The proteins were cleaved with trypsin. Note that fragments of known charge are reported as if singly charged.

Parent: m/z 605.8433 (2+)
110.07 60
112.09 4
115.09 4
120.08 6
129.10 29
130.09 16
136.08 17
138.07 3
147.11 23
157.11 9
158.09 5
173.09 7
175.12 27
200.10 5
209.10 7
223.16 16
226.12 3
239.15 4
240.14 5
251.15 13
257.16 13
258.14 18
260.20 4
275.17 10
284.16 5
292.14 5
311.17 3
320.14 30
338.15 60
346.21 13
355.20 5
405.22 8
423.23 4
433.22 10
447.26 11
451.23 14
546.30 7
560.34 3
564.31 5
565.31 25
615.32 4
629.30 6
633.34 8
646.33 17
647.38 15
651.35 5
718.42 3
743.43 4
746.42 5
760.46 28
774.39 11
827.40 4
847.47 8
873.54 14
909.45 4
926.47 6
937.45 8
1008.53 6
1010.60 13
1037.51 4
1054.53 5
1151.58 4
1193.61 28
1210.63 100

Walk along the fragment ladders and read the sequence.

The precursor at m/z 605.8433 with charge 2+ has a neutral mass of 1209.672 Da.

y-ion series, C-terminus onward, starting at 19.018 (water plus a proton):
y1 147.11: +128.09 = K
y2 275.17: +128.06 = Q
y3 346.21: +71.04 = A
y4 447.26: +101.05 = T
y5 560.34: +113.08 = L/I
y6 647.38: +87.04 = S
y7 760.46: +113.08 = L/I
y8 873.54: +113.08 = L/I
y9 1010.60: +137.06 = H
From the last y ion up to MH+: 200.08 = a gap (could be A + E, in either order)

Beginning at a proton (1.007), read the b ions from the N-terminus:
b 338.15: +337.14 = a gap (residues unknown)
b 451.23: +113.08 = L/I
b 564.31: +113.08 = L/I
b 651.35: +87.04 = S

Combined: [gap 200.08]HLLSLTAQK. These steps give only the mass of each gap. Each L may be isoleucine.

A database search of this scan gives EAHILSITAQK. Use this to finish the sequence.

Gap 200.08 -> EA (200.080)
The whole peptide comes to 1209.672 Da, against 1209.672 measured.

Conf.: 99%
Matched peaks: 110.07 Imm-H; 129.10 y1-H2O; 130.09 y1-NH3; 147.11 y1; 173.09 a2; 200.10 internal AQ; 209.10 internal AH; 223.16 internal HI-CO; 251.15 internal HI; 257.16 y2-H2O; 258.14 y2-NH3; 275.17 y2; 320.14 b3-H2O; 338.15 b3; 346.21 y3; 423.23 a4; 433.22 b4-H2O; 447.26 y4; 451.23 b4; 546.30 b5-H2O; 560.34 y5; 564.31 b5; 633.34 b6-H2O; 647.38 y6; 651.35 b6; 743.43 y7-NH3; 746.42 b7-H2O; 760.46 y7; 847.47 b8-H2O; 873.54 y8; 1010.60 y9